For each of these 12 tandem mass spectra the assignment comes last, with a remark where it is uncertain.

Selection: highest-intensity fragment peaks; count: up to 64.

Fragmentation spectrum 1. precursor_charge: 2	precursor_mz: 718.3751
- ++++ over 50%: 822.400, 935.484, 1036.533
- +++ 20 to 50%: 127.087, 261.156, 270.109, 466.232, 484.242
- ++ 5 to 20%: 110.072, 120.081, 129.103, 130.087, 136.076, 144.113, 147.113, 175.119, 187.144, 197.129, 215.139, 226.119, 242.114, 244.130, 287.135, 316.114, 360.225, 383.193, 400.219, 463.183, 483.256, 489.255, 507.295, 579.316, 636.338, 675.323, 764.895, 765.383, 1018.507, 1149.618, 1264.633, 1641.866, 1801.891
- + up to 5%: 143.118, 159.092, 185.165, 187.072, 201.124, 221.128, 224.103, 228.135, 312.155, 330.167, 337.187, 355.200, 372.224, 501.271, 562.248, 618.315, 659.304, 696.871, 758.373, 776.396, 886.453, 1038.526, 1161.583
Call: K(+43.01)DITLGEEFVNK
Assignment confidence: highly likely, 90%
Peak assignments:
* 822.400 = y7
* 1036.533 = y9
* 935.484 = y8
* 270.109 = b2-NH3
* 261.156 = y2
* 484.242 = b4-NH3
* 383.193 = y6++
* 1149.618 = y10
* 287.135 = b2
* 129.103 = y1-H2O
* 507.295 = y4
* 765.383 = y6
* 120.081 = immonium F
* 360.225 = y3
* 144.113 = a1
* 636.338 = y5
* 400.219 = b3
* 215.139 = int. IT
* 187.144 = int. IT-CO
* 147.113 = y1
* 244.130 = y2-NH3
* 483.256 = b4-H2O
* 197.129 = int. IT-H2O
* 463.183 = int. GEEF
* 316.114 = int. GEE
* 1264.633 = y11
* 130.087 = y1-NH3
* 330.167 = int. DIT
* 187.072 = int. GE
* 312.155 = int. DIT-H2O
* 501.271 = b4
* 372.224 = a3

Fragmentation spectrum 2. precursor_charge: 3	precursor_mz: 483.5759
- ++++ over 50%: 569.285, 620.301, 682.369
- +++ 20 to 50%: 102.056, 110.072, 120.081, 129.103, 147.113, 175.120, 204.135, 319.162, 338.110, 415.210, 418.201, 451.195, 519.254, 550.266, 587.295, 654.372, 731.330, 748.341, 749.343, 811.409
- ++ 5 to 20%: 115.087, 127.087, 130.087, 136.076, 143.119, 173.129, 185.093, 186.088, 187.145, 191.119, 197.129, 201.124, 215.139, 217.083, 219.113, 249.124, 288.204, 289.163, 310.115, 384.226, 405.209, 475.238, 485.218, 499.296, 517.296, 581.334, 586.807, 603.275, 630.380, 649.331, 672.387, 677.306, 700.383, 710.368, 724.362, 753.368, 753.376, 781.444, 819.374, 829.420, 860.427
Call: EFRPGIETTERN
Assignment confidence: almost certain, 99%
Peak assignments:
* 569.285 = b5-H2O
* 620.301 = y5
* 682.369 = b6-H2O
* 519.254 = y4
* 120.081 = immonium F
* 102.056 = a1
* 749.343 = y6
* 731.330 = y6-H2O
* 415.210 = b7++
* 418.201 = y3
* 587.295 = b5
* 811.409 = b7-H2O
* 672.387 = a6
* 700.383 = b6
* 289.163 = y2
* 603.275 = y5-NH3
* 586.807 = y10++
* 829.420 = b7
* 249.124 = a2

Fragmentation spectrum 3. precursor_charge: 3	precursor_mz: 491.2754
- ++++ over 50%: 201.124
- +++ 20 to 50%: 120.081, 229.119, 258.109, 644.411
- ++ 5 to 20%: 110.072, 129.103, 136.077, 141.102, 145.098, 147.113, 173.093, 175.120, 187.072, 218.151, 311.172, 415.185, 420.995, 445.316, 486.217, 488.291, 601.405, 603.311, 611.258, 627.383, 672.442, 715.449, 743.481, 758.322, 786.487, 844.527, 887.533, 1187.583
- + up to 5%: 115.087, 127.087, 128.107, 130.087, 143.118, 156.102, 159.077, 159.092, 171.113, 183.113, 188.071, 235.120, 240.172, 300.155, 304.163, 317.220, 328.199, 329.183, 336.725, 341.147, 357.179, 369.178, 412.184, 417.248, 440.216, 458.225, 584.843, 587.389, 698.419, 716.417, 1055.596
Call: DIADAVTAAGVK(+43.01)VAK
Assignment confidence: more likely than not, 75%
Peak assignments:
* 201.124 = a2
* 644.411 = y6
* 258.109 = int. ADA
* 229.119 = b2
* 715.449 = y7
* 887.533 = y9
* 129.103 = y1-H2O
* 786.487 = y8
* 187.072 = int. AD
* 486.217 = b5
* 147.113 = y1
* 218.151 = y2
* 627.383 = y6-NH3
* 145.098 = int. TA-CO
* 173.093 = int. TA
* 415.185 = b4
* 317.220 = y3
* 143.118 = int. AV-CO
* 300.155 = b3
* 159.077 = int. AD-CO
* 130.087 = y1-NH3
* 357.179 = int. ADAV
* 458.225 = a5
* 171.113 = int. AV
* 698.419 = y7-NH3
* 587.389 = y5
* 328.199 = int. GVK(+43.01)

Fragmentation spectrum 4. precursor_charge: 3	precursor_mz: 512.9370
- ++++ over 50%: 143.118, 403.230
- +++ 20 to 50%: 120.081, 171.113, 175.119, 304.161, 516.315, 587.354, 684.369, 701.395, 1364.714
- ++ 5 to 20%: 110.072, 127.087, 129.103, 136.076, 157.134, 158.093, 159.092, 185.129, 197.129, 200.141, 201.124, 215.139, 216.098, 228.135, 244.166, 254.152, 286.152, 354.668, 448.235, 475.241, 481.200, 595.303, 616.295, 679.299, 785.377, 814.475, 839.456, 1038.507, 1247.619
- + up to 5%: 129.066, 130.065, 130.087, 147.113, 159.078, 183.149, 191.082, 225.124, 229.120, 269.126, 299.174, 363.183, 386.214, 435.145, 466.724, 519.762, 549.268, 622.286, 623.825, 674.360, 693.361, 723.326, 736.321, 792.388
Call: AVTNIAELNALVER with an aluminium ion in place of three protons (+23.958 Da); the site is not settled
Assignment confidence: highly likely, 90%
Peak assignments:
* 143.118 = a2
* 403.230 = y3
* 175.119 = y1
* 171.113 = b2
* 304.161 = y2
* 516.315 = y4
* 701.395 = y6
* 587.354 = y5
* 684.369 = y6-NH3
* 157.134 = int. IA-CO
* 286.152 = y2-H2O
* 216.098 = int. TN
* 201.124 = int. VT
* 814.475 = y7
* 475.241 = y8-H2O++
* 244.166 = a3
* 185.129 = int. IA
* 228.135 = int. NI
* 200.141 = int. NI-CO
* 254.152 = b3-H2O
* 158.093 = y1-NH3
* 519.762 = y9++
* 723.326 = b7
* 299.174 = int. NIA
* 229.120 = int. VE

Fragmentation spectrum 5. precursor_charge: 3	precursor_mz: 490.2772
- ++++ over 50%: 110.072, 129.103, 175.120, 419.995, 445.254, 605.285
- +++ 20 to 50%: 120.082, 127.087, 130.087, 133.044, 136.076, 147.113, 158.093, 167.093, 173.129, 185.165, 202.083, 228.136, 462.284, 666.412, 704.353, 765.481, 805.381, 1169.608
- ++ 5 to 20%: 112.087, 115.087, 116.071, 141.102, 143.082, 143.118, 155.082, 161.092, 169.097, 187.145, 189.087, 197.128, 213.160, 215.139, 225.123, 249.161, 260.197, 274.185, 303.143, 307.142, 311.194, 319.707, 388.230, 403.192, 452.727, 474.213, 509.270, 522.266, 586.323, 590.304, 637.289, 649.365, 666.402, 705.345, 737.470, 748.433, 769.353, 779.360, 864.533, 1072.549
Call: K(+43.01)QRPLVVC(+57.02)GGGVR
Assignment confidence: highly likely, 90%
Peak assignments:
* 605.285 = y6
* 175.120 = y1
* 445.254 = y5
* 765.481 = b6
* 704.353 = y7
* 158.093 = y1-NH3
* 133.044 = immonium C(cam)
* 666.402 = b5
* 649.365 = y12++
* 864.533 = b7
* 274.185 = y2
* 303.143 = y6++
* 112.087 = immonium R-NH3
* 388.230 = y4

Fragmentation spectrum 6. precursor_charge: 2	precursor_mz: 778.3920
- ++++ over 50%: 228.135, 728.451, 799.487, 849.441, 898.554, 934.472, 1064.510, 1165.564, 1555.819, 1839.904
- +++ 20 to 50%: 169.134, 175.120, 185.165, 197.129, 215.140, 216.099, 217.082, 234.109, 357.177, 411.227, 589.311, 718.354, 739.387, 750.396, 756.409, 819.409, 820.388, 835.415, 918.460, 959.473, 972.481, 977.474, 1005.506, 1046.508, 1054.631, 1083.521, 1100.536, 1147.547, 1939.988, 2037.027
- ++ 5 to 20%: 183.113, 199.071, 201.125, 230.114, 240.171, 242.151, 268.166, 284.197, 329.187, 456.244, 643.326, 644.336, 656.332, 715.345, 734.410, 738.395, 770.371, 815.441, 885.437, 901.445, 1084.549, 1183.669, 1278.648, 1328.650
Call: LNEVQAQELIDHF
Assignment confidence: highly likely, 90%
Peak assignments:
* 228.135 = b2
* 357.177 = b3
* 972.481 = y8
* 1100.536 = y9
* 1083.521 = y9-NH3
* 456.244 = b4
* 644.336 = y5
* 329.187 = a3
* 901.445 = y7
* 1328.650 = y11

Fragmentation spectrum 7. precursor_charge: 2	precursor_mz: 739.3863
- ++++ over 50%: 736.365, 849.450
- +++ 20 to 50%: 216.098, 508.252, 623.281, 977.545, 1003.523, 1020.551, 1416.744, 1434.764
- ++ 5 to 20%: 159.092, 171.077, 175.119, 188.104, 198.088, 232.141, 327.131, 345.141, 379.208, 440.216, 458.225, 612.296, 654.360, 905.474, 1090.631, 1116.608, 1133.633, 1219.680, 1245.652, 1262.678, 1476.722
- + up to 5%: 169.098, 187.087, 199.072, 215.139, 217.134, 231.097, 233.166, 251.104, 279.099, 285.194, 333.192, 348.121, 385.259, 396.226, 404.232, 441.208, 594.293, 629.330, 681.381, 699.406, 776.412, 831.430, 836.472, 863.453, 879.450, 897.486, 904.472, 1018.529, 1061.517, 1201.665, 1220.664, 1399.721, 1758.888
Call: NTELK(+43.01)LIDEFGR
Assignment confidence: highly likely, 90%
Peak assignments:
* 849.450 = y7
* 736.365 = y6
* 623.281 = y5
* 216.098 = b2
* 1003.523 = y8-NH3
* 1020.551 = y8
* 508.252 = y4
* 345.141 = b3
* 1116.608 = y9-NH3
* 1133.633 = y9
* 1245.652 = y10-NH3
* 379.208 = y3
* 458.225 = b4
* 327.131 = b3-H2O
* 188.104 = a2
* 175.119 = y1
* 198.088 = b2-H2O
* 612.296 = b5-NH3
* 1262.678 = y10
* 232.141 = y2
* 440.216 = b4-H2O
* 199.072 = b2-NH3
* 231.097 = int. TE
* 285.194 = int. LK(+43.01)
* 629.330 = b5

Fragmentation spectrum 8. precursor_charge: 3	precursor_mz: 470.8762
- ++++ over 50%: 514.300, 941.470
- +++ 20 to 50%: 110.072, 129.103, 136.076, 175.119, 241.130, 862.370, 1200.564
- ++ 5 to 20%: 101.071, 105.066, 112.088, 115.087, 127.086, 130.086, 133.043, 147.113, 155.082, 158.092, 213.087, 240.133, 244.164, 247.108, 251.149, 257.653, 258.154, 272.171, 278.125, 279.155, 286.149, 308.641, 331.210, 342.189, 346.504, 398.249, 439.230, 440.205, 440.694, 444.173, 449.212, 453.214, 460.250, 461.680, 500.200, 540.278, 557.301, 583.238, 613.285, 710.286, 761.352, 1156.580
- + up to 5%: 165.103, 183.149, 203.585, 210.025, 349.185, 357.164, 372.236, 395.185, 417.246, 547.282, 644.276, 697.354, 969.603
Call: GGARC(+57.02)M(+15.99)SC(+57.02)PLER selected as M+1
Assignment confidence: more likely than not, 80%
Peak assignments:
* 514.300 = y4
* 175.119 = y1
* 258.154 = y4++ 13C
* 257.653 = y4++
* 286.149 = y2-H2O
* 158.092 = a3
* 342.189 = b4
* 449.212 = p-CH4SO+++
* 133.043 = immonium C(cam)
* 112.088 = immonium R-NH3
* 417.246 = y3

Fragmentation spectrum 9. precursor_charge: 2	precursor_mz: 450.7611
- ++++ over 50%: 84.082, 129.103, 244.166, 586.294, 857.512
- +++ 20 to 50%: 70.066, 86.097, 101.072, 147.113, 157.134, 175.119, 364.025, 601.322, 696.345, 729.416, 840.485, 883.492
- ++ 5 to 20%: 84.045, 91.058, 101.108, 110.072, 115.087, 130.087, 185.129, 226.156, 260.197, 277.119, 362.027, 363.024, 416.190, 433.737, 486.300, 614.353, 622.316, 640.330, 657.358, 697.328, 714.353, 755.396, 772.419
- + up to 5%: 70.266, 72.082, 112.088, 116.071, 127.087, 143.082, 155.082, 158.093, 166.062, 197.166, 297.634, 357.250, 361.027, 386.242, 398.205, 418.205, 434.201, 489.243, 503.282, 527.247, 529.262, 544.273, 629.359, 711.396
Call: K(+43.01)KDELPK
Assignment confidence: more likely than not, 80%
Peak assignments:
* 84.082 = immonium K-NH3
* 244.166 = y2
* 129.103 = y1-H2O
* 70.066 = immonium P
* 86.097 = immonium L/I
* 729.416 = y6
* 601.322 = y5
* 147.113 = y1
* 226.156 = y2-H2O
* 657.358 = b5
* 640.330 = b5-NH3
* 84.045 = immonium E-H2O
* 101.108 = immonium K
* 130.087 = y1-NH3
* 357.250 = y3
* 544.273 = b4
* 398.205 = b3-NH3
* 527.247 = b4-NH3
* 629.359 = a5

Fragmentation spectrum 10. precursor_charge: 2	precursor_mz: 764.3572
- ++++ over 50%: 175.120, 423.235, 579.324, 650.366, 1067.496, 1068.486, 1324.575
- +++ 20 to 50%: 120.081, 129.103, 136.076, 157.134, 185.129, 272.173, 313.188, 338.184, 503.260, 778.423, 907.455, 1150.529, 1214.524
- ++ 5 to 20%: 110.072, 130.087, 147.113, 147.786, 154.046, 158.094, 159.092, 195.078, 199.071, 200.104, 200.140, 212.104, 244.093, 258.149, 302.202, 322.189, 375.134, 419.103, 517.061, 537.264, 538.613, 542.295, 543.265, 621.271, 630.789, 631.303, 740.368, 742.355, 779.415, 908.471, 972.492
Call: LAQM(+15.99)C(+57.02)EQAGVTFR selected as M+1
Assignment confidence: almost certain, 99%
Peak assignments:
* 1324.575 = y11-H2O
* 423.235 = y3
* 1067.496 = y9
* 650.366 = y6
* 579.324 = y5
* 175.120 = y1
* 778.423 = y7
* 1214.524 = y10
* 907.455 = y8
* 157.134 = a2
* 1150.529 = y10-CH4SO
* 185.129 = b2
* 313.188 = b3
* 120.081 = immonium F
* 322.189 = y2
* 200.104 = int. AQ
* 158.094 = y1-NH3

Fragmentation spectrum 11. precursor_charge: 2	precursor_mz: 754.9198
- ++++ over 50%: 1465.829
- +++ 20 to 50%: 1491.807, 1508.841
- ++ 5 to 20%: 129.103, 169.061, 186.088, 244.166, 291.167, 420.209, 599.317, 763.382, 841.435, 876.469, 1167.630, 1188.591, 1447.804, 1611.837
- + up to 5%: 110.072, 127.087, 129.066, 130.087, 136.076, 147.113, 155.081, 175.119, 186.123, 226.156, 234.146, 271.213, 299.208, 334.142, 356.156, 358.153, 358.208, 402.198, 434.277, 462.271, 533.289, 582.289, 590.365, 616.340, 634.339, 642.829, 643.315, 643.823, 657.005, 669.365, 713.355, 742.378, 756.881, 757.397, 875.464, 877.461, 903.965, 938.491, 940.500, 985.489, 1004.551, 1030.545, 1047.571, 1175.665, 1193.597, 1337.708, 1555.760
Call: KGIYKLE(+57.02)TVEGSK
Assignment confidence: less likely, 35%
Peak assignments:
* 1508.841 = p
* 129.103 = y1-H2O
* 291.167 = y3
* 420.209 = y4
* 147.113 = y1
* 136.076 = immonium Y
* 462.271 = b4
* 234.146 = y2
* 299.208 = b3
* 590.365 = b5
* 130.087 = y1-NH3
* 1047.571 = y9
* 1193.597 = y10-NH3
* 402.198 = y4-H2O
* 434.277 = a4
* 271.213 = a3
* 1030.545 = y9-NH3
* 186.123 = b2

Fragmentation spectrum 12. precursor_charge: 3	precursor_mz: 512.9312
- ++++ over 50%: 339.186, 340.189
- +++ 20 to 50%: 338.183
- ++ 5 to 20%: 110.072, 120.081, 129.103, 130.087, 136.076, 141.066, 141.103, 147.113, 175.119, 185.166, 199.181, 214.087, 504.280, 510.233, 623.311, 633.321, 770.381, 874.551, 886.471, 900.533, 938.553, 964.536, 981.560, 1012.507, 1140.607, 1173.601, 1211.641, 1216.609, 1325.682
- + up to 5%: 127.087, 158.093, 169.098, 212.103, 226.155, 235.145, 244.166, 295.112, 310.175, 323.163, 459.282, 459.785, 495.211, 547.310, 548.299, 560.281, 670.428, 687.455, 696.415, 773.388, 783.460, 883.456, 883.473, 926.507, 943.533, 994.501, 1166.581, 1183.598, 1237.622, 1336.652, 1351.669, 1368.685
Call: none found

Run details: Origin (species): Enterobacter cloacae. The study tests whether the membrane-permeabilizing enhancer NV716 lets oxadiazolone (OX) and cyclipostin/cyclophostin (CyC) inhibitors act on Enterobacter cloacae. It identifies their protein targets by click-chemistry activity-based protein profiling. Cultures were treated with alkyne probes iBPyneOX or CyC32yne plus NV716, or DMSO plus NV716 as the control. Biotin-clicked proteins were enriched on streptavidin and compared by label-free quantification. Peptides were produced with trypsin as the protease. Measurements were performed with Q Exactive Plus as the instrument. Where isotope peaks gave a fragment's charge, it was converted to its singly charged m/z.